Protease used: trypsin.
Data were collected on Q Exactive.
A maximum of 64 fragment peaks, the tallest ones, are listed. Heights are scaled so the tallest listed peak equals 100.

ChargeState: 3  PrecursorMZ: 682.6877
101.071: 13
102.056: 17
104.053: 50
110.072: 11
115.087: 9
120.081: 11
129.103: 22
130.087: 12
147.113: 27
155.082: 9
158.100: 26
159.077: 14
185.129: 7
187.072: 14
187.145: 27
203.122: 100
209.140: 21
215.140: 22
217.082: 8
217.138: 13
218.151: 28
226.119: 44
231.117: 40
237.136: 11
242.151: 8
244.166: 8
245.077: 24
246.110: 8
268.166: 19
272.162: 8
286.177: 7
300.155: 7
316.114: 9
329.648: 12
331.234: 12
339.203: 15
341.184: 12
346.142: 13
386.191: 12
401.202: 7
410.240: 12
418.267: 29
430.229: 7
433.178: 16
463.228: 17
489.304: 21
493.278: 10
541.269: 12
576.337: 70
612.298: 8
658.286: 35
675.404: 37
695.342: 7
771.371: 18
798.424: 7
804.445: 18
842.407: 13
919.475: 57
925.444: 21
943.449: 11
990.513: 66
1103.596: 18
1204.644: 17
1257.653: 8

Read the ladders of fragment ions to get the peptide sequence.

A neutral mass of 2045.041 Da follows from the precursor at m/z 682.6877 with charge 3+.

y-ion ladder, read starting at the C-terminus, from H2O plus a proton (19.018):
y1 147.113: +128.095 = K
y2 218.151: +71.038 = A
y3 331.234: +113.083 = L/I
y4 418.267: +87.033 = S
y5 489.304: +71.037 = A
y6 576.337: +87.033 = S
y7 675.404: +99.067 = V
y8 804.445: +129.041 = E
y9 919.475: +115.030 = D
y10 990.513: +71.038 = A
y11 1103.596: +113.083 = L/I
y12 1204.644: +101.048 = T
Going from the last y ion to the whole peptide (MH+): 841.40 = an unread stretch

Starting from a proton (1.007), the b series reads from the N-terminus:
b2 231.117: +230.110 = perhaps E + T, or M + V (order unknown)
b3 346.142: +115.025 = D
b4 433.178: +87.036 = S
b6 658.286: +225.108 = perhaps P + Q (order unknown)
b7 771.371: +113.085 = L/I
b8 842.407: +71.036 = A
b9 943.449: +101.042 = T

Putting the steps together: [230.110]DS[225.108]LATLADEVSASLAK. This is not a full sequence. L = Leu or Ile.

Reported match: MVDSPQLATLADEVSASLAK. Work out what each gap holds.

Gap 230.110 -> MV (230.109)
Gap 225.108 -> PQ (225.111)
The peptide's calculated mass is 2045.035 Da.

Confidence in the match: 0.99
Matched peaks: Imm-Q = 101.071, Imm-E = 102.056, Imm-M = 104.053, y1-H2O+ = 129.103, y1-NH3+ = 130.087, y1+ = 147.113, internal SA = 159.077, internal LA = 185.129, internal AD = 187.072, internal TL-CO = 187.145, a2+ = 203.122, internal TL = 215.140, internal DE-CO = 217.082, y2+ = 218.151, internal PQ = 226.119, b2+ = 231.117, internal QL = 242.151, internal DE = 245.077, internal SAS = 246.110, internal LAT-H2O = 268.166, internal ASL = 272.162, internal LAT = 286.177, internal LAD = 300.155, internal ADE = 316.114, y3+ = 331.234, internal PQL = 339.203, b3+ = 346.142, internal TLAD = 401.202, internal PQLA = 410.240, y4+ = 418.267, b4+ = 433.178, y5+ = 489.304, y6+ = 576.337, b6+ = 658.286, y7+ = 675.404, b7+ = 771.371, y8+ = 804.445, b8+ = 842.407, y9+ = 919.475, b9-H2O+ = 925.444, b9+ = 943.449, y10+ = 990.513, y11+ = 1103.596, y12+ = 1204.644